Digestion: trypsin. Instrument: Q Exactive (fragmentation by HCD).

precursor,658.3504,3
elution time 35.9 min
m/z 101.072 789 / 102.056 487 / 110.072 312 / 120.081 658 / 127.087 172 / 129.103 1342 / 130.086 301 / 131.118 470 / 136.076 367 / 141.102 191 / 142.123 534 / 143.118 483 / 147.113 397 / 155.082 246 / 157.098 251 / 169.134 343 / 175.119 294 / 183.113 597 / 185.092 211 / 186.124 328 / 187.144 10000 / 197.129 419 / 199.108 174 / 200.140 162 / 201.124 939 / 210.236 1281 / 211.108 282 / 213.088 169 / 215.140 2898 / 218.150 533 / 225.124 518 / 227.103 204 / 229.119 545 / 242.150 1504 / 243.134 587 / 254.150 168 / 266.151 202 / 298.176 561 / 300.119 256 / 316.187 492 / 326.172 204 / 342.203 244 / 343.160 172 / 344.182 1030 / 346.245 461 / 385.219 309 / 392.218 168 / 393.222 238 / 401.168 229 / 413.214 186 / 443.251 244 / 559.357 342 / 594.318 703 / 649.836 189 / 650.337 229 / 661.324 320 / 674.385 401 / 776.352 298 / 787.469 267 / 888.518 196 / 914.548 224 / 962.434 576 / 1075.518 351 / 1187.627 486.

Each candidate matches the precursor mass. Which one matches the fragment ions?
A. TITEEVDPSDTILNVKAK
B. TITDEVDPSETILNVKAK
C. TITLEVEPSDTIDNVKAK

Answer: C

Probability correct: 0.99
Peak labels: y1 = 147.113, y2 = 218.150, y3 = 346.245, y5 = 559.357, y6 = 674.385, y7 = 787.469, y8 = 888.518, y11 = 1187.627, y11^2+ = 594.318, b2 = 215.140, b3 = 316.187, y1-H2O = 129.103, y1-NH3 = 130.086, y2-H2O = 200.140, y2-NH3 = 201.124, y12-H2O^2+ = 649.836, b2-H2O = 197.129, b3-H2O = 298.176, a2 = 187.144, int. PS-CO = 157.098, int. PS = 185.092, int. EP-CO = 199.108, int. EV-H2O = 211.108, int. LE-H2O = 225.124, int. EP = 227.103, int. EV = 229.119, int. LE = 243.134, int. PSD = 300.119, int. VEP = 326.172, int. LEV = 342.203, int. IDN = 343.160, int. TLE = 344.182, int. PSDT = 401.168, int. TLEV = 443.251, immonium E = 102.056, y12-H2O^2+ isotope = 650.337
Probably mixed in: LQLWDTAGQER, 2+, precursor 658.83. Ions: y1 = 175.119, b2 = 242.150, y6 = 661.324, y7 = 776.352, y8 = 962.434, y9 = 1075.518